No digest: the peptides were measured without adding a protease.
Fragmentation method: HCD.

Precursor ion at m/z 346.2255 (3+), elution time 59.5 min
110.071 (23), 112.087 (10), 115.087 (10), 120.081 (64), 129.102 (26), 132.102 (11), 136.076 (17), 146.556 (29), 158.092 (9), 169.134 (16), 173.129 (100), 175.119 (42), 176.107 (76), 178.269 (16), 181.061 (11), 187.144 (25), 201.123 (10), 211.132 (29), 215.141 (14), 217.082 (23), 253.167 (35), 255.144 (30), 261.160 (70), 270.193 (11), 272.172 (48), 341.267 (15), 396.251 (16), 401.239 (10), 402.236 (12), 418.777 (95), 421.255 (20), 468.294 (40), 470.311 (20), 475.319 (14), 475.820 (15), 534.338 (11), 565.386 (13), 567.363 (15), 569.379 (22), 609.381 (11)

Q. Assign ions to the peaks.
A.
- y1 +R, 175.12
- y2 +P, 272.17
- y4 +PV, 468.29
- y5 +V, 567.36
- y7++ +LR, 418.78
- y8++ +L, 475.32
- b2 +SL, 201.12
- b4 +LR, 470.31
- b5 +V, 569.38
- y1-NH3, 158.09
- y2-NH3, 255.14
- a2, 173.13
- internal LR, 270.19
- Imm-R-NH3, 112.09
- y8++ 13C, 475.82

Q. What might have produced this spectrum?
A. SLLRVPVPR (prob. 0.99)

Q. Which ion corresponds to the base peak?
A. The ion observed at m/z 173.129 is a2. It represents the first 2 residues (SL), charge 1+, minus CO.